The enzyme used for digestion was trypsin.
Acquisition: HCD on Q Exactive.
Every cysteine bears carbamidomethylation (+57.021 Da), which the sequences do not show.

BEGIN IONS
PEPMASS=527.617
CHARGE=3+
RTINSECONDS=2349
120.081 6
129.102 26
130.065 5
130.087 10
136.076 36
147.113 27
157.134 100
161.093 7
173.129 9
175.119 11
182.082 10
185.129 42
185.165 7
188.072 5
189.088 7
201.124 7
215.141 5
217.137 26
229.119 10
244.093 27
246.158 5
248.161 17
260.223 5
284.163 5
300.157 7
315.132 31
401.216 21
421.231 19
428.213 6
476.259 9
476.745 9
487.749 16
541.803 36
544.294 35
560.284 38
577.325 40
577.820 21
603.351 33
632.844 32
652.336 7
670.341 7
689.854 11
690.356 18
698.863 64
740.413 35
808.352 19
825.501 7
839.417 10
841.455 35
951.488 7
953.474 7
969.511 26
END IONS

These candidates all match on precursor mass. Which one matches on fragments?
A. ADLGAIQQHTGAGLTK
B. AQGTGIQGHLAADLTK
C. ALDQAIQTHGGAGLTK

Candidate C, ALDQAIQTHGGAGLTK.

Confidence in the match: high
What each peak is: 147.11 -> y1, 248.16 -> y2, 603.35 -> y7, 740.41 -> y8, 421.23 -> y9²⁺, 969.51 -> y10, 541.80 -> y11²⁺, 577.33 -> y12²⁺, 698.86 -> y14²⁺, 185.13 -> b2, 300.16 -> b3, 428.21 -> b4, 841.46 -> b8, 129.10 -> y1-H2O, 130.09 -> y1-NH3, 201.12 -> y4-NH3²⁺, 951.49 -> y10-H2O, 476.26 -> y10-H2O²⁺, 476.75 -> y10-NH3²⁺, 632.84 -> y13-NH3²⁺, 689.85 -> y14-H2O²⁺, 690.36 -> y14-NH3²⁺, 157.13 -> a2, 215.14 -> int(LT), 229.12 -> int(LD), 244.09 -> int(DQ), 315.13 -> int(DQA)